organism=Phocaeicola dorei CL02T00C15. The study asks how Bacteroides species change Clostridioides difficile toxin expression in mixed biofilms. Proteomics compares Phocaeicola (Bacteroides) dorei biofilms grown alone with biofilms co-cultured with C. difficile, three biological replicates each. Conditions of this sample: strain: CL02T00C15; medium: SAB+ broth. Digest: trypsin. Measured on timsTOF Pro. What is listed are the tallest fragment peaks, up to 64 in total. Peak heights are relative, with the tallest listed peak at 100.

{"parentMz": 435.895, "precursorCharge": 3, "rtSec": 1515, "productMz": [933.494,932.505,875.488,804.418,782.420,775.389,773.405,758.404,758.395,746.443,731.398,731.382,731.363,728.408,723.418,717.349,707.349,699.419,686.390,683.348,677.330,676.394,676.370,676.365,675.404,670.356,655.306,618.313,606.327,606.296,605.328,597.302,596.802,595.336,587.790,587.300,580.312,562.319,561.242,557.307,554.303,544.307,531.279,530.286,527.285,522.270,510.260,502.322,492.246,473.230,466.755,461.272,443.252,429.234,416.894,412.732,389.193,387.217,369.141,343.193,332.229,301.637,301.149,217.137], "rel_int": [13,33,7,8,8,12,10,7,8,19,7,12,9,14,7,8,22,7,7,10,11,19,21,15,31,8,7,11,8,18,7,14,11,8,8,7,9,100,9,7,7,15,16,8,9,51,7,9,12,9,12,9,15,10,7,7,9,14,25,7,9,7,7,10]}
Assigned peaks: y3 332.229; y4 461.272; y5 562.319; y6 675.404; y7 746.443; y8 875.488; y9 932.505; y9²⁺ 466.755; y10²⁺ 531.279; y11²⁺ 596.802; y5-H2O 544.307; y8-H2O²⁺ 429.234; y10-H2O²⁺ 522.270; y11-H2O²⁺ 587.790; a2 217.137; y11²⁺ 13C 597.302
ID: LMEGEAITEGKK (99%)
PTMs: none; Elemental formula: C55H96N14O20S; Calculated mass: 1304.6646 Da; Backbone bonds with an ion: 9 of 11; Observed mass: 1304.663 Da